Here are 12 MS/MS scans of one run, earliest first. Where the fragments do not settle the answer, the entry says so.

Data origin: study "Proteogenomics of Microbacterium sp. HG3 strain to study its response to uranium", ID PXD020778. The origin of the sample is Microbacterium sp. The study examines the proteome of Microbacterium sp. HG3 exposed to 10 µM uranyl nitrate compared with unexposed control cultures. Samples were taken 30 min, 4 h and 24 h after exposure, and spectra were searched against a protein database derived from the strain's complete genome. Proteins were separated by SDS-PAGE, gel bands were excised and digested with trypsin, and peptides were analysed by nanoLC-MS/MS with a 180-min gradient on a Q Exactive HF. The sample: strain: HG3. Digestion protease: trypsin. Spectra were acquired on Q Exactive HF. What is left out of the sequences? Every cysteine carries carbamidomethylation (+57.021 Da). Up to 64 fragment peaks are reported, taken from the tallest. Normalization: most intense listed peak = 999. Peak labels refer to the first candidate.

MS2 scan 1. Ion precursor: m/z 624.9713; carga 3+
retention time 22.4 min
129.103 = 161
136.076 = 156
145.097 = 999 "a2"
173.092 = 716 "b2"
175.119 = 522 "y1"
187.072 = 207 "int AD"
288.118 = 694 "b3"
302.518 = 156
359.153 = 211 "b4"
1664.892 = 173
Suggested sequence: TADAAAASPEAADLRESAR, low

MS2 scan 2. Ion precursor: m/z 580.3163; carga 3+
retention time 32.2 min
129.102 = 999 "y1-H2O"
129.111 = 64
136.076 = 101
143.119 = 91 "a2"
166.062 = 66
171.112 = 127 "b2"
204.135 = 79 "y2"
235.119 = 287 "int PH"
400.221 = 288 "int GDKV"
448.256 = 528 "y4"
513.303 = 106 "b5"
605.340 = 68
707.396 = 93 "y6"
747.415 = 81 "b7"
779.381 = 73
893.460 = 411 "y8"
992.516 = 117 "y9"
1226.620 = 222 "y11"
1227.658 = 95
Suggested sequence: IGDKVPHVADMKPFGK, fairly high
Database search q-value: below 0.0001

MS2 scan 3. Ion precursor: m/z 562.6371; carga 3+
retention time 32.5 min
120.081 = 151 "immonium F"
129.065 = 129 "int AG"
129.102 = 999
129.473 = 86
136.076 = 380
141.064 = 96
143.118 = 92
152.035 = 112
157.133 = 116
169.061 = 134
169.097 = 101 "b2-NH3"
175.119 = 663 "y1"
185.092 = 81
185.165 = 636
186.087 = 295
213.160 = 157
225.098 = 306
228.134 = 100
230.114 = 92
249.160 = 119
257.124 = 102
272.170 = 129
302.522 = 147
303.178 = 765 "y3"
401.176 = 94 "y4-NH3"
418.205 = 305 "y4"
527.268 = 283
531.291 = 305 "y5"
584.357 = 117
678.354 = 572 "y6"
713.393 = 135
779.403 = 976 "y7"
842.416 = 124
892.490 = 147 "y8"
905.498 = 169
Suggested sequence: KGIDKDHLTFLDAGR, high
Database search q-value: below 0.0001

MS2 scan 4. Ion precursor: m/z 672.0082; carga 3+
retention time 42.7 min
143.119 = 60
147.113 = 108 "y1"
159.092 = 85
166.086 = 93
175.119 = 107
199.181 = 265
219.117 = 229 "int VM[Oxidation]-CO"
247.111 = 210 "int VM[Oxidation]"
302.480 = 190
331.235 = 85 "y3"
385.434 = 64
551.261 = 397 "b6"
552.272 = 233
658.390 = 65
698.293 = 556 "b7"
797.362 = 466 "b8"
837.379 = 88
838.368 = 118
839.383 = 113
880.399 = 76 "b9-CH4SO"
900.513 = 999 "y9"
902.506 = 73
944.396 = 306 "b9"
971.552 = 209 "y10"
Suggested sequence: HGAEGVM[Oxidation]VM[Oxidation]VAPNGTTVALK, fairly high
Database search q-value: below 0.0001

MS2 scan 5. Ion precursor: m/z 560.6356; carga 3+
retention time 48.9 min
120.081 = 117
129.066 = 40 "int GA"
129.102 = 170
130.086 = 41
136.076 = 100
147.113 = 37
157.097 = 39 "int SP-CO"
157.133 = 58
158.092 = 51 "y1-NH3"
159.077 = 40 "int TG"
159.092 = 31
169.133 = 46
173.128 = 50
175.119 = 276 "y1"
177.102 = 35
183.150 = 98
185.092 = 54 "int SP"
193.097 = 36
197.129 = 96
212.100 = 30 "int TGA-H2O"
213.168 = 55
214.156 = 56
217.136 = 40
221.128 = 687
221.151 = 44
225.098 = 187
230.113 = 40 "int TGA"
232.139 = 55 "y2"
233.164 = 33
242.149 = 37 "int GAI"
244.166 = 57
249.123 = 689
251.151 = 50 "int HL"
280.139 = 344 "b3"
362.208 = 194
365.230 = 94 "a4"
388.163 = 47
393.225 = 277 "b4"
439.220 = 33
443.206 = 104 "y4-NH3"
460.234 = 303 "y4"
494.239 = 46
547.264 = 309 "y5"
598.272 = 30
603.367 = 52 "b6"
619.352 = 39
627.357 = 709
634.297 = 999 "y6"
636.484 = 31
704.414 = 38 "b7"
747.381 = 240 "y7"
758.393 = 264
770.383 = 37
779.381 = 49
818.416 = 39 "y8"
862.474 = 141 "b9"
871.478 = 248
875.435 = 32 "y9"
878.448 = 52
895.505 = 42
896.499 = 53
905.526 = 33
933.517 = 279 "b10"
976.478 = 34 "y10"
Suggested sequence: AAHLPITTGAISSPMGR, high
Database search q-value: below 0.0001
Another precursor seems to contribute: TFIMPGQAVR (2+), giving b2 249.123, b3 362.208, y6 627.357, y7 758.393, y8 871.478

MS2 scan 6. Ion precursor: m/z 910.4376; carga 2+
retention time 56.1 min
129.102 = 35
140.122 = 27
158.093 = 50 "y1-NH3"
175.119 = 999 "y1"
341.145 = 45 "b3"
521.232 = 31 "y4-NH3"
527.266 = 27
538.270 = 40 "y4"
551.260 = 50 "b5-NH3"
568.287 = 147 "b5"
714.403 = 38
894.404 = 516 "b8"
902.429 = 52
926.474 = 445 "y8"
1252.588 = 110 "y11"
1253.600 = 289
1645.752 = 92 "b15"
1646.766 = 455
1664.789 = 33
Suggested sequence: PENARPNDGFALFTDR, fairly high
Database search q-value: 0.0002

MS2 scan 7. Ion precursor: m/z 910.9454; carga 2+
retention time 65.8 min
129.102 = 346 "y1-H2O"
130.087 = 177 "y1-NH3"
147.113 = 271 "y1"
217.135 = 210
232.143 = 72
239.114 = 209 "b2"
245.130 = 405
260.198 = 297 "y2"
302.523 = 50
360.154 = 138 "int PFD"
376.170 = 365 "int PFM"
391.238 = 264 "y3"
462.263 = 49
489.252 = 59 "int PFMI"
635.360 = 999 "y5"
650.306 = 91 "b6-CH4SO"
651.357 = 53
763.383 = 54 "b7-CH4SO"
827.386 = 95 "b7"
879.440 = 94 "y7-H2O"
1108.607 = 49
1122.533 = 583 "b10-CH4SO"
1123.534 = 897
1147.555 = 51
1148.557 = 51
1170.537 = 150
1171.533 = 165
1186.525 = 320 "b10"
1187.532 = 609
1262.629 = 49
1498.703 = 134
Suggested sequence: THM[Oxidation]RGDLPFDPFMIK, fairly high
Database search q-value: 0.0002

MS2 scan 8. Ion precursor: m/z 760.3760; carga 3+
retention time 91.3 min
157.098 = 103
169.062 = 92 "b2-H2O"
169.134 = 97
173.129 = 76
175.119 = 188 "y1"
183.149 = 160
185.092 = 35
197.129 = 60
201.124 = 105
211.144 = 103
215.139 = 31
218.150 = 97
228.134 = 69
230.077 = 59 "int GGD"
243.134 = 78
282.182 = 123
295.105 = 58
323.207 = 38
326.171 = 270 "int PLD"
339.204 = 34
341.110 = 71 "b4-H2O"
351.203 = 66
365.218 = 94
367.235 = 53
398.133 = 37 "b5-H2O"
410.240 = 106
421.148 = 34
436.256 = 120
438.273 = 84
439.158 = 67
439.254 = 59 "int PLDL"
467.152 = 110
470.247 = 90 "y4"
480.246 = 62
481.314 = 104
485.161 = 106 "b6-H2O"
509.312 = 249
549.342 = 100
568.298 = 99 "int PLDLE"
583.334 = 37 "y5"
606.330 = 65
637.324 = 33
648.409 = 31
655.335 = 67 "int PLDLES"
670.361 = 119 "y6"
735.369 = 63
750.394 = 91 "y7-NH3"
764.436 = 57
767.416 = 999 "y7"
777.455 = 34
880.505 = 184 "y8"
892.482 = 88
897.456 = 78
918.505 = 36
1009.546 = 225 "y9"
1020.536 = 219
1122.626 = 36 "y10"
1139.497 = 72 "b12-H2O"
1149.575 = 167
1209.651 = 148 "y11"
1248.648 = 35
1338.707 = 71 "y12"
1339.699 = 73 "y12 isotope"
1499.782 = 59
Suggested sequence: EGGDGSPLDLESLELPSLSAHR, fairly high
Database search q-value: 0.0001

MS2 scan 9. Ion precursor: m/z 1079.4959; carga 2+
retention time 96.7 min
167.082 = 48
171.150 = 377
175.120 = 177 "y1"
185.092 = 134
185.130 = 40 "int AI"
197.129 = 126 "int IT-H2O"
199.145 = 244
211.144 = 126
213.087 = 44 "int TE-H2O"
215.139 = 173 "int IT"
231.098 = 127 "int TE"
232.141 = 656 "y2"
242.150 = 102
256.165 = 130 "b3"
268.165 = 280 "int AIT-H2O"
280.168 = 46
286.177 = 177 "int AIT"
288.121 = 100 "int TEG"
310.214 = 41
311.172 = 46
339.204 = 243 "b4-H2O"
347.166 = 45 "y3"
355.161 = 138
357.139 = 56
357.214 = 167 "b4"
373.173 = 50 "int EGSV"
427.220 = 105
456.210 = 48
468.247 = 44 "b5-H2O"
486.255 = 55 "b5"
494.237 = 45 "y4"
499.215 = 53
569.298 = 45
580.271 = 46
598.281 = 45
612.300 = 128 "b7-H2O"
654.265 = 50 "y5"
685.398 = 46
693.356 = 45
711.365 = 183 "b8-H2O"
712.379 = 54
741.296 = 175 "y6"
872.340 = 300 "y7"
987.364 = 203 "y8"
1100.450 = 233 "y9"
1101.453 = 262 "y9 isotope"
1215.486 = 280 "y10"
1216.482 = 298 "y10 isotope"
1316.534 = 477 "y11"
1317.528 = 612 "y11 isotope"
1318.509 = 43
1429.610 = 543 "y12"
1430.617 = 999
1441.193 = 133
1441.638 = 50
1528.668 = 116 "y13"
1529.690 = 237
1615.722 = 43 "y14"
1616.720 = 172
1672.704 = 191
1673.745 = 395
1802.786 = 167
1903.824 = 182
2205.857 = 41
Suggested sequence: AAITEGSVLTDLDMSCFDGR, high
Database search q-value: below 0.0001

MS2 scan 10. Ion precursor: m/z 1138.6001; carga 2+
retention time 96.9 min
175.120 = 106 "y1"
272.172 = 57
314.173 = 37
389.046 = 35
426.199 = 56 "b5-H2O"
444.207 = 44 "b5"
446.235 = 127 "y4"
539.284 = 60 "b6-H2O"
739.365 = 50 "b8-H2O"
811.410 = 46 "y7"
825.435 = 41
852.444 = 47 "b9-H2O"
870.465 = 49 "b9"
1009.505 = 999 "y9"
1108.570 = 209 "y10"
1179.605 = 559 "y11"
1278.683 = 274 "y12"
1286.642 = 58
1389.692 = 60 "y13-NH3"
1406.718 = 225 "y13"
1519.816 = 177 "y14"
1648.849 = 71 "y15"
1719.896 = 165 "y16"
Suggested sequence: GTGDLLAELQVAVPTHLDEAAR, high
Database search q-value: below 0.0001

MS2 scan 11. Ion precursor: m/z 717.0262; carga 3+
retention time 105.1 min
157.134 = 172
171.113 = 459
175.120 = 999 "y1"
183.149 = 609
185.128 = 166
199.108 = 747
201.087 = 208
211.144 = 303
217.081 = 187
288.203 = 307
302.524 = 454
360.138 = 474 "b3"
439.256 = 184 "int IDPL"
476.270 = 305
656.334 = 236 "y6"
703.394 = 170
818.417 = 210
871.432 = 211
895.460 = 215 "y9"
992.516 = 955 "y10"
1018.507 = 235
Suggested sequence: [Acetyl]-TTDMIDPLVEPPAAPPTADR, fairly high
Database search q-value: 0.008

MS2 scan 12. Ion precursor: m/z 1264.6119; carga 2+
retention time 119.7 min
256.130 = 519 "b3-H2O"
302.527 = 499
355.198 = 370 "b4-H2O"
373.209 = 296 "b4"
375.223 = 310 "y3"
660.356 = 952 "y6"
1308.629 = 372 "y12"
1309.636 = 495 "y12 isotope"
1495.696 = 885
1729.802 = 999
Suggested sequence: VSSVVSQLSM[Oxidation]WSFDEAVADVVEK, low